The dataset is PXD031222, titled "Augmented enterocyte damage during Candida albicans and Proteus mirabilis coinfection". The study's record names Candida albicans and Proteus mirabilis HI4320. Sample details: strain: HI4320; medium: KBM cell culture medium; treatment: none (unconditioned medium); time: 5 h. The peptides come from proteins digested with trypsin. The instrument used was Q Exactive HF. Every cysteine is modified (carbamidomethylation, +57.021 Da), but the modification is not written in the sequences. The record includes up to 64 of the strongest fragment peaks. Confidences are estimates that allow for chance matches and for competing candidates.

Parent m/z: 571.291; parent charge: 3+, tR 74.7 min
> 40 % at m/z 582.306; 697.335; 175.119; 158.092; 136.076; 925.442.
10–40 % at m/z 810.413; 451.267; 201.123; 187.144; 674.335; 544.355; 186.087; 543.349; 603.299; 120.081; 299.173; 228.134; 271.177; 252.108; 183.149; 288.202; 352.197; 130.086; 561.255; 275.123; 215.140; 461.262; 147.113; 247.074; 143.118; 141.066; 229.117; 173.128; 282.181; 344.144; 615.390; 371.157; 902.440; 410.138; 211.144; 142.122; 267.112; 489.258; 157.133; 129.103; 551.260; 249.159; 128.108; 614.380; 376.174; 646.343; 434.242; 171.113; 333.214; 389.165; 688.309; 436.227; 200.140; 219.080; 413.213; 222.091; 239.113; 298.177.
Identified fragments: 175.119 y1 | 288.202 y2 | 451.267 y3 | 582.306 y4 | 697.335 y5 | 810.413 y6 | 925.442 y7 | 215.140 b2 | 352.197 b3 | 489.258 b4 | 603.299 b5 | 674.335 b6 | 902.440 b8 | 158.092 y1-NH3 | 271.177 y2-NH3 | 434.242 y3-NH3 | 187.144 a2 | 461.262 a4 | 646.343 a6 | 186.087 NA internal | 201.123 LD-CO internal | 219.080 DM-CO internal | 229.117 LD internal | 239.113 TH internal | 247.074 DM internal | 252.108 HN internal | 275.123 HH internal | 299.173 NAL internal | 344.144 DID internal | 376.174 THH internal | 389.165 HHN internal | 410.138 DMY internal | 436.227 HNAL internal | 136.076 immonium Y
Interpretation: ITHHNALDIDMYLR (high)
Mods: none; Calculated mass: 1710.8512 Da; Share of listed intensity explained: 67%; Bond coverage: 12 of 13; Source protein: Lysine--tRNA ligase (lysS, B4F0M6); Location: 223-236; Peptide ends: one end was not made by the enzyme; Residues whose order the peaks leave open: I1-T2